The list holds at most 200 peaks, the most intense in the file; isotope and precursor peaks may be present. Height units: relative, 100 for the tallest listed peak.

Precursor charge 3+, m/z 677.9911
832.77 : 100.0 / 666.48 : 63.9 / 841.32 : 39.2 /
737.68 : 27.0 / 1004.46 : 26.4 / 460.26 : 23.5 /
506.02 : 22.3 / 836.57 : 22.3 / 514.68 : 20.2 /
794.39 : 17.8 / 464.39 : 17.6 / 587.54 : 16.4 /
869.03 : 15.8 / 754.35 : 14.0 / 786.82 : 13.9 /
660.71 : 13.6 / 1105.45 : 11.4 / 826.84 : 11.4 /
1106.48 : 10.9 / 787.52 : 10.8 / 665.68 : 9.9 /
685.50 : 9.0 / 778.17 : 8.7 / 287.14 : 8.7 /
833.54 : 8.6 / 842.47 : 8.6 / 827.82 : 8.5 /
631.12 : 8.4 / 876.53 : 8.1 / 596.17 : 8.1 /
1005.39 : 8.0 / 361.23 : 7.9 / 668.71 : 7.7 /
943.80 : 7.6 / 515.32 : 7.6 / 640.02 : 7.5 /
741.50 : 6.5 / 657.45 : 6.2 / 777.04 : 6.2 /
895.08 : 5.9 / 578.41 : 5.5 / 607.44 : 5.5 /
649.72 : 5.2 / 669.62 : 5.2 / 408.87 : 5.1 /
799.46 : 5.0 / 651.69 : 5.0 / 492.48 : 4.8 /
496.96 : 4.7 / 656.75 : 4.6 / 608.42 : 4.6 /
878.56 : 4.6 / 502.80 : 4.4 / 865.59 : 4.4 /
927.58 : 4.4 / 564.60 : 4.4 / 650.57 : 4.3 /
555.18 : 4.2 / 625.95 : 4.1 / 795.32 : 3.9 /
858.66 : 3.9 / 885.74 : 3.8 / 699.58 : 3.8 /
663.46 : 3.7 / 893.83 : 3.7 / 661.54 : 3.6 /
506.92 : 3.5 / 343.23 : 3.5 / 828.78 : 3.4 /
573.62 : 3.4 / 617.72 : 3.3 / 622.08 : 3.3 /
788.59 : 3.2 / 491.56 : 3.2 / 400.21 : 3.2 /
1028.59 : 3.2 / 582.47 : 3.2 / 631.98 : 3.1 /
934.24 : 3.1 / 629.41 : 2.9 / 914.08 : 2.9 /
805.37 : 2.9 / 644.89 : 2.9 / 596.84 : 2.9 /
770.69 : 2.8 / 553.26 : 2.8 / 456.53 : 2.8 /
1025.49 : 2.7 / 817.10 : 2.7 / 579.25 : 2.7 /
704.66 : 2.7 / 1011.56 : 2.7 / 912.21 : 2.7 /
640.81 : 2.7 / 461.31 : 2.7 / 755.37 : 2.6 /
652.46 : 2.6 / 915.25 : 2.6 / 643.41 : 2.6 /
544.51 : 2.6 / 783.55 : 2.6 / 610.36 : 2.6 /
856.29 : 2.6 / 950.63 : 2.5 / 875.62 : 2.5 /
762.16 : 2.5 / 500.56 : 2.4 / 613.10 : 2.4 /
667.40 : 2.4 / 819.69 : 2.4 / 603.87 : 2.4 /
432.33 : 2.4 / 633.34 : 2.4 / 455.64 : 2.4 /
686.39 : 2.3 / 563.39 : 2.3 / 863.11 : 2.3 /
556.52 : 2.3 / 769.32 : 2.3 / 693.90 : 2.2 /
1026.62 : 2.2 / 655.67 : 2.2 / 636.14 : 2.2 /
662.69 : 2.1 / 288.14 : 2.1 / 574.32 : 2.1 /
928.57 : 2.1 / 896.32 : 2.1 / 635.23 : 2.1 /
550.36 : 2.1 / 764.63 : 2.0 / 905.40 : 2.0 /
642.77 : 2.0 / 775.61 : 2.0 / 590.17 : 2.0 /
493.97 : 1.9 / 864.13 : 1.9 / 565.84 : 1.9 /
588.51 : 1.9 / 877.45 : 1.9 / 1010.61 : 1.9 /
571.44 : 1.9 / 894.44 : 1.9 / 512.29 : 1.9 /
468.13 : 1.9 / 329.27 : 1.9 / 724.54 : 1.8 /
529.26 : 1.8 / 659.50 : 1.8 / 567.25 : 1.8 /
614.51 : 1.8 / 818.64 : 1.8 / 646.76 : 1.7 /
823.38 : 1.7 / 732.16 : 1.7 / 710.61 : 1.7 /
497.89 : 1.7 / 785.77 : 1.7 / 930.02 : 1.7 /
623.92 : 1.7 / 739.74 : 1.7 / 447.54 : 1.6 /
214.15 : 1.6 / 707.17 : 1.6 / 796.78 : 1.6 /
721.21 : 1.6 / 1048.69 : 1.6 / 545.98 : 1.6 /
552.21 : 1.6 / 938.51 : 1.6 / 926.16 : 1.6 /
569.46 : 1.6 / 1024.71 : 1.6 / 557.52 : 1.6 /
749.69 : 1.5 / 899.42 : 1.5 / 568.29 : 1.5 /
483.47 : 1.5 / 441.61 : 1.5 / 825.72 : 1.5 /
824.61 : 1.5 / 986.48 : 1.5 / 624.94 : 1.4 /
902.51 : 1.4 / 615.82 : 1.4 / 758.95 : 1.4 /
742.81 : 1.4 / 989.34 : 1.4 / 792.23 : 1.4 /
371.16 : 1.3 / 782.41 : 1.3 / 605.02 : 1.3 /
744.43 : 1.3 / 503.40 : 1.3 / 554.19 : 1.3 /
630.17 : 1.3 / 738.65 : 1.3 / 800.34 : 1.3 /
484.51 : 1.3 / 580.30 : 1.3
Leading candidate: [+57.0215]-FRVPQNQTYSFDDMVK (leaning)
Explained peaks:
754.35: y6+
841.32: y7+
1004.46: y8+
1105.45: y9+
786.82: y13++
836.57: y14++
361.23: b2+
460.26: b3+
685.50: b5+
799.46: b6+
464.39: b7++
1028.59: b8+
514.68: b8++
596.17: b9++
587.54: b9-H2O++
461.31: b3+ iso1
686.39: b5+ iso1
755.37: y6+ iso1
800.34: b6+ iso1
842.47: y7+ iso1
1005.39: y8+ iso1

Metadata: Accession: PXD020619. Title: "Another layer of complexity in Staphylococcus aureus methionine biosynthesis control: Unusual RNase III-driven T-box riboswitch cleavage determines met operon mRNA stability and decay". Organism of origin: Staphylococcus aureus subsp. aureus str. Newman. Sample conditions: strain: Newman; material: cells; medium: chemically defined medium without methionine; treatment: methionine addition after methionine deprivation; dose: 10 mM methionine; time: 240 min after methionine addition; method: Orbitrap Elite, label-free. Digestion was done with trypsin. Fragment ions were generated by CID. Expect fragment mass errors of up to 0.5 m/z.